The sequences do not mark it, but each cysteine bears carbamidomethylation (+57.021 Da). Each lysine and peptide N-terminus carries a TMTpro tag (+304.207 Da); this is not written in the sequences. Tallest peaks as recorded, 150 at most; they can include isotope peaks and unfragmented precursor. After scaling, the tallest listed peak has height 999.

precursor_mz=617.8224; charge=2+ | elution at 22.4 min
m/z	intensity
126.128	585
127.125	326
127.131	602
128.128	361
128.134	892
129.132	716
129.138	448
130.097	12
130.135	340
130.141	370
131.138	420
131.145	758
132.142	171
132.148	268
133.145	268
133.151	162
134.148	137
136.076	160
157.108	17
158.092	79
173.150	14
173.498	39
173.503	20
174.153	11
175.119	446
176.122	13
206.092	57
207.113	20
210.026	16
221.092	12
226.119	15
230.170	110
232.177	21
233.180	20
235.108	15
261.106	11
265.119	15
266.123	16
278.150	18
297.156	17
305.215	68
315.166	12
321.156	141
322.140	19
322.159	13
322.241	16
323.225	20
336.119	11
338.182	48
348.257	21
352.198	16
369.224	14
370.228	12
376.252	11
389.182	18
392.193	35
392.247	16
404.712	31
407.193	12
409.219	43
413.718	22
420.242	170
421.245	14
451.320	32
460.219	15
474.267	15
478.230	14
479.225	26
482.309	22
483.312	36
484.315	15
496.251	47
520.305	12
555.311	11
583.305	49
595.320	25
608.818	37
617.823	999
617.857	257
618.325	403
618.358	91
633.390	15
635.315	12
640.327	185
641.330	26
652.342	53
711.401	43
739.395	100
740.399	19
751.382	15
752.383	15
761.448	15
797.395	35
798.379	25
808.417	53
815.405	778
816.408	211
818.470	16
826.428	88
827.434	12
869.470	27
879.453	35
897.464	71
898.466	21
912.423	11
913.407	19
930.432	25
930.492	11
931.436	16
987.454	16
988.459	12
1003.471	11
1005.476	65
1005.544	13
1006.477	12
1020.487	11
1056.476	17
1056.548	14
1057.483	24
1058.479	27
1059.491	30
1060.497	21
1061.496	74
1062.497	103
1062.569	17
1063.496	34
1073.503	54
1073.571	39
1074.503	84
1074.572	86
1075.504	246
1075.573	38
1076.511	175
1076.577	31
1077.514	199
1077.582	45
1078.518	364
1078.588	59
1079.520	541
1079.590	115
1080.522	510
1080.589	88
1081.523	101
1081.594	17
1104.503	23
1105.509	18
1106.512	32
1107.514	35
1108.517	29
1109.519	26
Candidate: DYGVSAYR
Chance of being right: 0.99
Chemical formula: C49[13C]7H84N12[15N]2O17
Monoisotopic mass: 1233.6314 Da
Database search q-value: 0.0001
Neutral mass: 1233.630 Da
Peak identities:
ion	m/z
y1	175.12
y2	338.18
y3	409.22
y4	496.25
y5	595.32
y6	652.34
y7	815.41
b1	420.24
b2	583.31
b3	640.33
b4	739.40
b5	826.43
b6	897.46
y1-H2O	157.11
y1-NH3	158.09
y2-NH3	321.16
y3-NH3	392.19
y4-NH3	479.23
y6-NH3	635.32
y7-H2O	797.40
y7-NH3	798.38
b5-H2O	808.42
b6-H2O	879.45
a1	392.25
a2	555.31
a4	711.40
a6	869.47
parent-H2O++	608.82
parent++	617.82
internal AY-CO	207.11
internal YG	221.09
internal AY	235.11
internal GVSA	315.17
internal SAY	322.14
internal YGVS	407.19
Imm-Y	136.08
tag ion	305.22
reporter	126.13
reporter	127.13
reporter	127.13
reporter	128.13
reporter	128.13
reporter	129.13
reporter	129.14
reporter	130.14
reporter	130.14
reporter	131.14
reporter	131.15
reporter	132.14
reporter	132.15
reporter	133.15
reporter	133.15
reporter	134.15
y1 isotope	176.12
y2-NH3 isotope	322.16
b1 isotope	421.25
parent++ isotope	618.33
b3 isotope	641.33
b4 isotope	740.40
y7 isotope	816.41
b5 isotope	827.43
b6 isotope	898.47

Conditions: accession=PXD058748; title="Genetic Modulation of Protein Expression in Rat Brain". organism=Rattus norvegicus. The sample: material: whole brain. Peptides were produced with trypsin as the protease. Spectra were acquired by HCD fragmentation; the instrument was Orbitrap Fusion.